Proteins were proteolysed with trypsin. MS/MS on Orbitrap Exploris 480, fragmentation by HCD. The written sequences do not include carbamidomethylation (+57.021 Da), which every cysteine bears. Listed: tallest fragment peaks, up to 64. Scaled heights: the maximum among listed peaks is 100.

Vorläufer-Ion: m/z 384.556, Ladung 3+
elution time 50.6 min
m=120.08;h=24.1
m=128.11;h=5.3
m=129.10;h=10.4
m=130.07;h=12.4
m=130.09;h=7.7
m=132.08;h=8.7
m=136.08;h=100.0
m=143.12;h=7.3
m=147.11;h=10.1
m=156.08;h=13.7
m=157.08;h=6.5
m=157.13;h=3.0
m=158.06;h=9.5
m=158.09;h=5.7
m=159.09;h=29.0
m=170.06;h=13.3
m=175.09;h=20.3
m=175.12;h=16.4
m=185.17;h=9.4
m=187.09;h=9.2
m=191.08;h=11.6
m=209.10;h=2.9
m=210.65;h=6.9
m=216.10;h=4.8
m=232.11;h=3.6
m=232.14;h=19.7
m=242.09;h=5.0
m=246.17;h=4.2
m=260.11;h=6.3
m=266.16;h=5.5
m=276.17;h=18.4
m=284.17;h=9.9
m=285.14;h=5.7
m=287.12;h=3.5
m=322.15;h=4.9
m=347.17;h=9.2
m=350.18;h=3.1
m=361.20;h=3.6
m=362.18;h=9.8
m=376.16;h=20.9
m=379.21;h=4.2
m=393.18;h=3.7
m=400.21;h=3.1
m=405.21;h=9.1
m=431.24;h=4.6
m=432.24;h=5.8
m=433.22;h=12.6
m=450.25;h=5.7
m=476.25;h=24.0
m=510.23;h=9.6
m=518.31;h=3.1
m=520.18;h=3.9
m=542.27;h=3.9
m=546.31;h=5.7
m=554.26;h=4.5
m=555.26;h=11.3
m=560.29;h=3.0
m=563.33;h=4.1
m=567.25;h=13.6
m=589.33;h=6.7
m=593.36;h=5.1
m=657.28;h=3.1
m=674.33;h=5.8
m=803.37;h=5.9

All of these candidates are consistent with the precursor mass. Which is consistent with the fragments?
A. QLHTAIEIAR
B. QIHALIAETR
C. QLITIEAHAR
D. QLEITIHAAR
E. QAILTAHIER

B, which is QIHALIAETR.

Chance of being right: 99%
Fragment assignments: y1 (175.12), y2 (276.17), y3 (405.21), y4 (476.25), y5 (589.33), b3 (379.21), b4 (450.25), b5 (563.33), y1-NH3 (158.09), b3-H2O (361.20), b3-NH3 (362.18), b4-H2O (432.24), b4-NH3 (433.22), b5-NH3 (546.31)